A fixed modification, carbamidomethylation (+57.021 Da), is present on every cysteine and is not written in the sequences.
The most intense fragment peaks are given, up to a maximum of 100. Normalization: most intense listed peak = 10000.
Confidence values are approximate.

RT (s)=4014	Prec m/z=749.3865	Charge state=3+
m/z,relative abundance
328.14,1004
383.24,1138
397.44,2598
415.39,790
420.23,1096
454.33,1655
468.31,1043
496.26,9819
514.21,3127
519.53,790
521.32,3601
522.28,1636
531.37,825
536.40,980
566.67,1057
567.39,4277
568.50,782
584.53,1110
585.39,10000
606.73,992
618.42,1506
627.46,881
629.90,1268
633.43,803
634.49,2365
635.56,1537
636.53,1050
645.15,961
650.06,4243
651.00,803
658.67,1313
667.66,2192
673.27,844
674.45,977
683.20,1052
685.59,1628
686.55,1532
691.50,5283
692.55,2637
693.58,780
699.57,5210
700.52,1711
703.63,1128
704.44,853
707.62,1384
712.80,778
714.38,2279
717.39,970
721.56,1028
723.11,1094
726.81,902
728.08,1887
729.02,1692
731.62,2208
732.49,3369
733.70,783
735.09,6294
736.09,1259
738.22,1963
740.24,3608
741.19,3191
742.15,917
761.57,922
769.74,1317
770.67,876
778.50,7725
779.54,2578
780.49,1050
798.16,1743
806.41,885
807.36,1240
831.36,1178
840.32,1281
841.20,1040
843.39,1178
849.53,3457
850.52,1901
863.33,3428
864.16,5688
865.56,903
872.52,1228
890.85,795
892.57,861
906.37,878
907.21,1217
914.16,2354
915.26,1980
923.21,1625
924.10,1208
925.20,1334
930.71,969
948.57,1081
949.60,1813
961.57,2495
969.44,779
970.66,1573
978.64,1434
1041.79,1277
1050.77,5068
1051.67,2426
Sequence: YWQVHLDQVEVASGLTLCK, 0.99
PTMs: only the fixed ones | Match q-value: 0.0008 | Protein match: Cathepsin D (CTSD, P07339) | Location: 269-287 | Measured neutral mass: 2245.138 Da | Termini: one end was not made by the enzyme | Order not shown by the fragments: Y1-H5, L6-V9
Fragment annotation: 420.23 is y3 | 521.32 is y4 | 634.49 is y5 | 691.50 is y6 | 778.50 is y7 | 849.53 is y8 | 948.57 is y9 | 714.38 is b5 | 585.39 is b9++ | 650.06 is b10++ | 699.57 is b11++ | 735.09 is b12++ | 863.33 is b15++ | 914.16 is b16++ | 970.66 is b17++ | 1050.77 is b18++ | 674.45 is y6-NH3 | 522.28 is y4 13C | 692.55 is y6 13C | 779.54 is y7 13C | 850.52 is y8 13C

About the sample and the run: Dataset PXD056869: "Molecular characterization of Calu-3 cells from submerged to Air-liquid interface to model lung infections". Sample origin: Homo sapiens. Recorded for this sample: strain: Calu-3; material: lung epithelial cells. Proteins were subjected to digestion with trypsin. Fragment spectra were generated by CID and measured on LTQ Orbitrap Velos. Fragment masses are of low resolution, good to about 0.5 m/z.